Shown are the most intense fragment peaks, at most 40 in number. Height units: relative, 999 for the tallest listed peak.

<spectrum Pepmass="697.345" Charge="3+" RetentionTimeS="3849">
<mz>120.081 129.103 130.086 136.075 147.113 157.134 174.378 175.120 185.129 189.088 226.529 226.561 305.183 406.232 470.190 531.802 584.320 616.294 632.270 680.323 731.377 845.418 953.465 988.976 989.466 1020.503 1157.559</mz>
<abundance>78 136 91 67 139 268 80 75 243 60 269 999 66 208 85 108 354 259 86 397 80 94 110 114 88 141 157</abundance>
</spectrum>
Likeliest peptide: IASESAQFVHGFSLPGEADK - highly likely, 90%
Modified residues: none
Elemental formula: C93H140N24O31
Theoretical neutral mass: 2089.0116 Da
Matched intensity: 39%
Cleavages seen: 7 of 19
Residues whose order the peaks leave open: S3-E4, S5-V9, G11-L14, P15-D19
Peaks accounted for: {"y1 +K": 147.11, "y6": 616.29, "y10": 1020.50, "y11 +H": 1157.56, "y16^2+": 845.42, "y18^2+ +SE": 953.47, "y19^2+ +A": 988.98, "b2 +IA": 185.13, "y1-18": 129.10, "y1-17": 130.09, "a2": 157.13, "int(PGEAD)": 470.19, "Imm-F": 120.08}

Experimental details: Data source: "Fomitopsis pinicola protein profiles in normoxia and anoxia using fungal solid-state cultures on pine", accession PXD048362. The specimen is from Fomitopsis pinicola. The digesting enzyme was trypsin. Instrument used: Orbitrap Exploris 480.